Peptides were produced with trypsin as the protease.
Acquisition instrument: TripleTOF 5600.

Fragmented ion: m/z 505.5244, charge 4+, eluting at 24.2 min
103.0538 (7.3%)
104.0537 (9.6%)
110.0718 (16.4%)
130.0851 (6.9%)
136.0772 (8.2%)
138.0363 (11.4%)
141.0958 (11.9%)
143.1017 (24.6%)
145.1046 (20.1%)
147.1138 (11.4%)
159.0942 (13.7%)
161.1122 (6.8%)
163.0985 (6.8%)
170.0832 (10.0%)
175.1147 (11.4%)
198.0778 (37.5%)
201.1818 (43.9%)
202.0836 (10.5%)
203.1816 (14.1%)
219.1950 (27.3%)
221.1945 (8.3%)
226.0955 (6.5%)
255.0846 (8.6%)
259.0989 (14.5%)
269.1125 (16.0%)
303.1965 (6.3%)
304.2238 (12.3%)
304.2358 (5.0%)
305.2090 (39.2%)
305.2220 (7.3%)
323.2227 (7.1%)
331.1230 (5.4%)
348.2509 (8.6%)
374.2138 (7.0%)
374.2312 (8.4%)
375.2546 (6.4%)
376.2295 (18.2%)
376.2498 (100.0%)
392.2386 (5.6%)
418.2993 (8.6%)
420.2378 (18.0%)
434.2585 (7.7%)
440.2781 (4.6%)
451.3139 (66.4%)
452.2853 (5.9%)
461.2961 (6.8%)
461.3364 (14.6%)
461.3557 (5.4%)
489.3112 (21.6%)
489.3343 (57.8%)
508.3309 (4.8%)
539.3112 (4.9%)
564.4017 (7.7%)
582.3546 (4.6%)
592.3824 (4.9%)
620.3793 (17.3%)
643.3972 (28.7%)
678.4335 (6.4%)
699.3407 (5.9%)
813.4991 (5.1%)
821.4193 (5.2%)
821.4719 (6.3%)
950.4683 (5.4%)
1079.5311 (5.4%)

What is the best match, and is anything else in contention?
[iTRAQ8plex]-AIMSNEEFDNLK[iTRAQ8plex] - 99%

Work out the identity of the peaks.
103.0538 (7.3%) ?
104.0537 (9.6%) immonium M
110.0718 (16.4%) ?
130.0851 (6.9%) ?
136.0772 (8.2%) ?
138.0363 (11.4%) ?
141.0958 (11.9%) ?
143.1017 (24.6%) ?
145.1046 (20.1%) ?
147.1138 (11.4%) ?
159.0942 (13.7%) ?
161.1122 (6.8%) ?
163.0985 (6.8%) ?
170.0832 (10.0%) ?
175.1147 (11.4%) ?
198.0778 (37.5%) ?
201.1818 (43.9%) ?
202.0836 (10.5%) ?
203.1816 (14.1%) ?
219.1950 (27.3%) ?
221.1945 (8.3%) ?
226.0955 (6.5%) ?
255.0846 (8.6%) ?
259.0989 (14.5%) ?
269.1125 (16.0%) ?
303.1965 (6.3%) ?
304.2238 (12.3%) ?
304.2358 (5.0%) ?
305.2090 (39.2%) ?
305.2220 (7.3%) ?
323.2227 (7.1%) ?
331.1230 (5.4%) internal SNE
348.2509 (8.6%) a1
374.2138 (7.0%) ?
374.2312 (8.4%) ?
375.2546 (6.4%) ?
376.2295 (18.2%) ?
376.2498 (100.0%) b1
392.2386 (5.6%) ?
418.2993 (8.6%) ?
420.2378 (18.0%) ?
434.2585 (7.7%) ?
440.2781 (4.6%) ?
451.3139 (66.4%) y1
452.2853 (5.9%) ?
461.2961 (6.8%) ?
461.3364 (14.6%) a2
461.3557 (5.4%) ?
489.3112 (21.6%) ?
489.3343 (57.8%) b2
508.3309 (4.8%) ?
539.3112 (4.9%) ?
564.4017 (7.7%) y2
582.3546 (4.6%) ?
592.3824 (4.9%) a3
620.3793 (17.3%) b3
643.3972 (28.7%) ?
678.4335 (6.4%) ?
699.3407 (5.9%) ?
813.4991 (5.1%) ?
821.4193 (5.2%) ?
821.4719 (6.3%) ?
950.4683 (5.4%) ?
1079.5311 (5.4%) b7

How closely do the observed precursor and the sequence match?
Calculation gives m/z 505.5224, hence an error of +4.0 ppm.